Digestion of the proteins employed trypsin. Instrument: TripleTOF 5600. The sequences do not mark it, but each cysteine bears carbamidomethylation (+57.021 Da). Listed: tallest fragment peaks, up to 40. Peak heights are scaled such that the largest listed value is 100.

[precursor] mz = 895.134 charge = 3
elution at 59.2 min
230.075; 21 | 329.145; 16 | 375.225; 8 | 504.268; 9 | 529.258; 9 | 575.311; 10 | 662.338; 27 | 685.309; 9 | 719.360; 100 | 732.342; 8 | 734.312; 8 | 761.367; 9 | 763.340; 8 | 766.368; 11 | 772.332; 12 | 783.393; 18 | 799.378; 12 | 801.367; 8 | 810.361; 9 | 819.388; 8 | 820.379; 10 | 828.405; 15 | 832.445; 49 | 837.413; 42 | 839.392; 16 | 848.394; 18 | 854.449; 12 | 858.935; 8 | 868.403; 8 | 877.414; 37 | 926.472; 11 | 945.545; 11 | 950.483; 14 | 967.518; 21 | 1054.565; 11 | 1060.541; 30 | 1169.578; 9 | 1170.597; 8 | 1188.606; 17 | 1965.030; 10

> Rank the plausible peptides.
DNVLNNLALSDVNLQDILGSAEEVK
Assignment confidence: near certain, 99%
Next best: nothing close

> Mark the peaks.
* 375.225 = y3 +EVK
* 504.268 = y4 +E
* 575.311 = y5 +A
* 662.338 = y6 +S
* 719.360 = y7 +G
* 832.445 = y8 +L
* 1060.541 = y10 +DI
* 1188.606 = y11 +Q
* 858.935 = y16^2
* 230.075 = b2 +DN
* 329.145 = b3 +V
* 783.393 = b7
* 854.449 = b8 +A
* 967.518 = b9 +L
* 1054.565 = b10 +S
* 1169.578 = b11 +D
* 1965.030 = b18
* 1170.597 = y11-H2O
* 766.368 = b7-NH3
* 837.413 = b8-NH3
* 950.483 = b9-NH3

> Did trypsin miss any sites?
No missed sites.